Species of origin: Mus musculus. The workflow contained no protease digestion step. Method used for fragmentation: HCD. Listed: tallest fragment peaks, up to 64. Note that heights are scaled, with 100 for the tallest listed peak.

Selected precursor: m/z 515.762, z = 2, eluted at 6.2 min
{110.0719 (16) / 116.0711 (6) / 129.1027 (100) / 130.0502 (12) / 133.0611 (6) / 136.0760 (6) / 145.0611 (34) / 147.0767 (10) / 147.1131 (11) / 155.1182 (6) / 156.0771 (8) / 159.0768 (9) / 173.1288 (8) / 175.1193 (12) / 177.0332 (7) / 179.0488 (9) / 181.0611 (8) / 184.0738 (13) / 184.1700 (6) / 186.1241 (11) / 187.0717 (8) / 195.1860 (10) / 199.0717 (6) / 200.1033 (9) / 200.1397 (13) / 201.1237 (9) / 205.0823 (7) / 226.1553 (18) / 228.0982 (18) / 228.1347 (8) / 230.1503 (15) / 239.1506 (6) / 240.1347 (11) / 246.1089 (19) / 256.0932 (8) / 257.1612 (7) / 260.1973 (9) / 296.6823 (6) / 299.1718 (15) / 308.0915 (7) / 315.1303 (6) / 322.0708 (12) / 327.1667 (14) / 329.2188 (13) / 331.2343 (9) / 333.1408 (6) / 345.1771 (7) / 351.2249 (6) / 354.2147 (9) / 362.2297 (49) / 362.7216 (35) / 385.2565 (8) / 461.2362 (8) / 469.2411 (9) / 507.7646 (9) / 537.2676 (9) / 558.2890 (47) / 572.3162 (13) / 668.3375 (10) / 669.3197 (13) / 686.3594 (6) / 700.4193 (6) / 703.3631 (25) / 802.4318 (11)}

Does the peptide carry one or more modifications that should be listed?
No reportable modification.

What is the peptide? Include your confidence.
SGTVQPKQDA
Confidence: confident, 99%
Other contenders: n/a

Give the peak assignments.
558.2890 is y5; 145.0611 is b2; 246.1089 is b3; 228.0982 is b3-H2O; 327.1667 is b4-H2O; 669.3197 is y6-NH3; 668.3375 is y6-H2O; 469.2411 is int. PKQD; 354.2147 is int. QPK; 461.2362 is y4; 187.0717 is y2-H2O; 205.0823 is y2; 345.1771 is b4; 333.1408 is y3; 315.1303 is y3-H2O

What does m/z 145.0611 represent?
m/z 145.0611 is b2: the first 2 residues (SG), charge 1+.

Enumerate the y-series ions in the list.
y2, y3, y4 and y5.

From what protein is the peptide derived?
Clathrin interactor 1 (Clint1, Q99KN9), residues 613 to 622.